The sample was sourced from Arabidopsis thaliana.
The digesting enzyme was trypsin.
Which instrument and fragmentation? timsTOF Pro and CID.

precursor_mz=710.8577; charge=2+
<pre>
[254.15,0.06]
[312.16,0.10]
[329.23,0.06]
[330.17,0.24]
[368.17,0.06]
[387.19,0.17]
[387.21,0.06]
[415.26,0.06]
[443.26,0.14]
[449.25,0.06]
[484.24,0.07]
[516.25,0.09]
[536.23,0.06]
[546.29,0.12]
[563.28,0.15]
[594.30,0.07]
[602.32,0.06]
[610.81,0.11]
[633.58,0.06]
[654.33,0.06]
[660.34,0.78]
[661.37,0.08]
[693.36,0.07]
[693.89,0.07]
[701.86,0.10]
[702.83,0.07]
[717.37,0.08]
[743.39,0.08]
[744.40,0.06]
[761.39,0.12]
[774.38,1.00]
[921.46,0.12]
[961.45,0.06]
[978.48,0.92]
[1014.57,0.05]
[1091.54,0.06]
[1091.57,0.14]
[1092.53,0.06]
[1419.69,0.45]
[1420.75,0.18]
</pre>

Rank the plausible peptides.
LSELGFNPNSSAGK (99%)

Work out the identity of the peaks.
312.16,b3-H2O
330.17,b3
387.19,internal-SELG
415.26,a4
443.26,b4
449.25,y5
546.29,y11++
563.28,y6
610.81,y12++
654.33,y13++
660.34,y7
701.86,precursor-H2O++
743.39,b7-H2O
761.39,b7
774.38,y8
921.46,y9
961.45,y10-NH3
978.48,y10
1091.54,y11

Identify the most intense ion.
At m/z 774.38: y8, corresponding to the last 8 residues (NPNSSAGK), charge 1+.